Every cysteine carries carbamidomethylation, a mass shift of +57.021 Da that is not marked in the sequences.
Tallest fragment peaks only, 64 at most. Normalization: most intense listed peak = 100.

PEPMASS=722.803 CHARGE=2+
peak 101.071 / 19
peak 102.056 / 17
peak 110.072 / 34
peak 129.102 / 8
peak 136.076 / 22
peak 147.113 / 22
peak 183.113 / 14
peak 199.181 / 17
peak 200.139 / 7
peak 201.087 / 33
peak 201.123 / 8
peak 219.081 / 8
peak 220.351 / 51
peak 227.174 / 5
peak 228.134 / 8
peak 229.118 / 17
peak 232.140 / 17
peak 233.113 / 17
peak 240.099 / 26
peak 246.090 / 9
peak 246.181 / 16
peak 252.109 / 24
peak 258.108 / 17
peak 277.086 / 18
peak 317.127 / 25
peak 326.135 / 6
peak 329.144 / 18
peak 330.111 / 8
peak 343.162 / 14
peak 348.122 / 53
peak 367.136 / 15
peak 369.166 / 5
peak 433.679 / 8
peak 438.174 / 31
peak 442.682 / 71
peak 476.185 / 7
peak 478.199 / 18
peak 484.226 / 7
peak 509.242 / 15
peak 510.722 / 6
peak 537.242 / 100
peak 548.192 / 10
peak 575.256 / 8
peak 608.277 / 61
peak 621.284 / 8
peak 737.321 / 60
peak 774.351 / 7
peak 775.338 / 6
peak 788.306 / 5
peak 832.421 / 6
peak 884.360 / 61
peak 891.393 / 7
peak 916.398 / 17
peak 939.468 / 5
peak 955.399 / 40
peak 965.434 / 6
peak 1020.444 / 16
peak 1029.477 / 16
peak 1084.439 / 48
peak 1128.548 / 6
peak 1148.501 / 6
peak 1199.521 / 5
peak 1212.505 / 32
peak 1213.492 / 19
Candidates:
* HNDAVAEM[+15.9949]AEQVD (almost certain, 99%)
PTMs: oxidation on M8
Monoisotopic mass: 1443.5936 Da
Explained intensity: 69%
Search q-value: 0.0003
Observed mass: 1443.591 Da
Peptide ends: one end was not made by the enzyme
Order taken from the database: H1-N2, V12-D13
Ion assignments: y2 (233.11), b2 (252.11), b3 (367.14), b4 (438.17), b5 (537.24), b6 (608.28), b7 (737.32), b7 2+ (369.17), b8 (884.36), b8 2+ (442.68), b9 (955.40), b9 2+ (478.20), b10 (1084.44), b11 (1212.51), y3-H2O (343.16), b8-H2O 2+ (433.68), b9-CH4SO (891.39), b10-CH4SO (1020.44), b11-CH4SO (1148.50), int QV-CO (200.14), int AE (201.09), int M[+15.9949]A (219.08), int QV (228.13), int EQ-H2O (240.10), int EQ (258.11), int EM[+15.9949] (277.09), int AEQ (329.14), int AEM[+15.9949]-H2O (330.11), int AEM[+15.9949] (348.12), immonium Q (101.07), immonium E (102.06), immonium H (110.07)

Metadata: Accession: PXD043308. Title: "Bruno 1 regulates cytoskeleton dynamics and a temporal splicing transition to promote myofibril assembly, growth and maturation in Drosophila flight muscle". The sample was taken from Drosophila melanogaster. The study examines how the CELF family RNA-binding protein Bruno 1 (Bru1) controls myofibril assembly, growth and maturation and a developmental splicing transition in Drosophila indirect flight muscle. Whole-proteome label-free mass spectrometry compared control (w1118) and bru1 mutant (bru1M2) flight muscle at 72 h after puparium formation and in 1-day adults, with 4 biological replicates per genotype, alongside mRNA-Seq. The sample: material: flight muscle. Proteins were cut into peptides with trypsin. Recorded with HCD fragmentation (instrument: Q Exactive HF).